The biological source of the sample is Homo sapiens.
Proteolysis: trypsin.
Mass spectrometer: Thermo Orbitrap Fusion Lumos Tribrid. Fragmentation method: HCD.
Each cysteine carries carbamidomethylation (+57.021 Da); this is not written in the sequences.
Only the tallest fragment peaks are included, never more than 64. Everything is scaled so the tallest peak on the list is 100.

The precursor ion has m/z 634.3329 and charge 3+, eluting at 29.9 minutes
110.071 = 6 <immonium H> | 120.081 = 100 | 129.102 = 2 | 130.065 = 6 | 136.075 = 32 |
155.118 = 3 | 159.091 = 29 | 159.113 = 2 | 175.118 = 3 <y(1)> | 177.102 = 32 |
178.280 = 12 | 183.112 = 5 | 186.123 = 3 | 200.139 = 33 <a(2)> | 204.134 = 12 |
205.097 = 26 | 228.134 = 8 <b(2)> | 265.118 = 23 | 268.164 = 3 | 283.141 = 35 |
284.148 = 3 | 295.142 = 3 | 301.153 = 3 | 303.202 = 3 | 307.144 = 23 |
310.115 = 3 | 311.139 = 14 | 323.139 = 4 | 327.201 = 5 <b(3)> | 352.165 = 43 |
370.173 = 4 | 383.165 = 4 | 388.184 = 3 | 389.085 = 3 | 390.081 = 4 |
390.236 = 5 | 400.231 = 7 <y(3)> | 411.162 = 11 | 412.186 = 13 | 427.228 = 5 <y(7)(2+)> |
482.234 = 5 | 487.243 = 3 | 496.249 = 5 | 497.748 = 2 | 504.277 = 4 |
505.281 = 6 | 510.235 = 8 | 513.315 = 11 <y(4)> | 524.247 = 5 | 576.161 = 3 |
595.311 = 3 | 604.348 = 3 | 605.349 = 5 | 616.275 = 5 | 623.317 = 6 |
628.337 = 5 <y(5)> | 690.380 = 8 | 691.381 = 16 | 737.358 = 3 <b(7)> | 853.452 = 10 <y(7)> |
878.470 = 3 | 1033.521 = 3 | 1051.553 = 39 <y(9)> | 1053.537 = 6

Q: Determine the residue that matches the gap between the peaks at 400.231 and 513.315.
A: Subtraction gives 113.084, which matches the residue mass of leucine or isoleucine (L/I) (113.084).

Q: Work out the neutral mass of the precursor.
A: Mass (neutral) 1899.977 Da, computed as (m/z − 1.00728) × 3.

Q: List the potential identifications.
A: NLVTGDHIPTPQDLPQR
Est. probability: 99%

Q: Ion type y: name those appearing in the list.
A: y1, y3, y4, y5, y7 and y9.

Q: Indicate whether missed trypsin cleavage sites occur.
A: No, none.

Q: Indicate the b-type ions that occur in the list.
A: b2, b3 and b7.

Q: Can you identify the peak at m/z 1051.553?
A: Assignment for m/z 1051.553: y(9), i.e. the last 9 residues (PTPQDLPQR), charge 1+.